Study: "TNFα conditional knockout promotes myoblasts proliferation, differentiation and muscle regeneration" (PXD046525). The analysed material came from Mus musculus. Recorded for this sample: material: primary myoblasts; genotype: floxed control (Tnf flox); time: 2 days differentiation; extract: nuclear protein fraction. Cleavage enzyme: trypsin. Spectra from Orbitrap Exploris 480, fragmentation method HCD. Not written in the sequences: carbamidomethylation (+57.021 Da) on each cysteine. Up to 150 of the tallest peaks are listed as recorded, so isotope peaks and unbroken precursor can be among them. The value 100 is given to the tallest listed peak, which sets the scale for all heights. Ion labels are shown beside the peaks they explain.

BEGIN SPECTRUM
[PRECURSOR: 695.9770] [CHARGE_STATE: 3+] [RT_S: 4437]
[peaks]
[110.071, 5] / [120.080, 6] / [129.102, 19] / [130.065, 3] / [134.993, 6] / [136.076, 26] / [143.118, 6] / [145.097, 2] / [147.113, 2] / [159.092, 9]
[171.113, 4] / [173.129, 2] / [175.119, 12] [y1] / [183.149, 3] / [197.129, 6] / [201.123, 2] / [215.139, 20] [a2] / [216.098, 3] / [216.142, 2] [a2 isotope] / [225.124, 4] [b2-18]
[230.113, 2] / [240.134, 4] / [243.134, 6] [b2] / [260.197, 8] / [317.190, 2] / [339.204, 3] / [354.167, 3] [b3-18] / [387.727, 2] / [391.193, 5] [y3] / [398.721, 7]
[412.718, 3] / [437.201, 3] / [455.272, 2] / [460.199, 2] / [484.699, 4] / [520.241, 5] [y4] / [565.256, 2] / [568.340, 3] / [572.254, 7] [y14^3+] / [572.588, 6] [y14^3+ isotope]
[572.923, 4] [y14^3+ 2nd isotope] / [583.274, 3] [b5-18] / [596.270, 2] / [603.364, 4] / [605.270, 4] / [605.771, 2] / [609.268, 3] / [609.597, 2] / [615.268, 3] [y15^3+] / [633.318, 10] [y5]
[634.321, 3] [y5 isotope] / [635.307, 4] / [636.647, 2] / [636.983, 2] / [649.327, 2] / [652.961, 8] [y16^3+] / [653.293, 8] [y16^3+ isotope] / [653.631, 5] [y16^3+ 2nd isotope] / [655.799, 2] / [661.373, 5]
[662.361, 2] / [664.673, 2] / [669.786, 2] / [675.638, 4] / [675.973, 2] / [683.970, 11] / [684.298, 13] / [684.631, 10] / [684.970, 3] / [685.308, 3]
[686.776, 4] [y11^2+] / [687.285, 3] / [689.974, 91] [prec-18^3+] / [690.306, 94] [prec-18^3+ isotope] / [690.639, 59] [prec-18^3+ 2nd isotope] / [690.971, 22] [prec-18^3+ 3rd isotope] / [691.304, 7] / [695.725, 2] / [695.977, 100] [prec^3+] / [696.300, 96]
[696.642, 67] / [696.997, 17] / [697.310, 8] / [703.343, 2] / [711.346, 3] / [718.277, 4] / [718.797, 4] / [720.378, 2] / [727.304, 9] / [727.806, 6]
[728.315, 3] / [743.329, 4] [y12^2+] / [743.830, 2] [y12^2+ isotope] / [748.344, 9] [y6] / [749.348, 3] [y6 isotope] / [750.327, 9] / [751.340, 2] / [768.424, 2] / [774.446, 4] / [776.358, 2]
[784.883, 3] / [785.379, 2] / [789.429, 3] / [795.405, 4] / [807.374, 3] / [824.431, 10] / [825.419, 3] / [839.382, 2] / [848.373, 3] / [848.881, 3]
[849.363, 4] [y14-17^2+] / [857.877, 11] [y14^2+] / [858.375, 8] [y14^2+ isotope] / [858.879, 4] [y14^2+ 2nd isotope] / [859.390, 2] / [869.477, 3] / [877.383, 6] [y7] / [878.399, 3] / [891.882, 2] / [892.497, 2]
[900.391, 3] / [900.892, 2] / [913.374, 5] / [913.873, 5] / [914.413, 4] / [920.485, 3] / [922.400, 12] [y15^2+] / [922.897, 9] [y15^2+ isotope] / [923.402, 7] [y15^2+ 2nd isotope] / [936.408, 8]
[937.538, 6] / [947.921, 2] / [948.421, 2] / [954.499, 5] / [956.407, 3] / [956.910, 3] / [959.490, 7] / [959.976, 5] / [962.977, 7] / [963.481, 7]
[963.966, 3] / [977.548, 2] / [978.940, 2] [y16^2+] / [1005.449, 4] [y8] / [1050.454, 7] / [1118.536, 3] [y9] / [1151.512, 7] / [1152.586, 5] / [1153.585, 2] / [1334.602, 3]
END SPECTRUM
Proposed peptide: ELETQISELQEDLESER, carrying a calcium ion in place of two protons (+37.947 Da) at an undetermined site
Confidence: 0.90
Source protein: Myosin-9 (Myh9, Q8VDD5) | Species: Mus musculus | Neutral mass: 2084.909 Da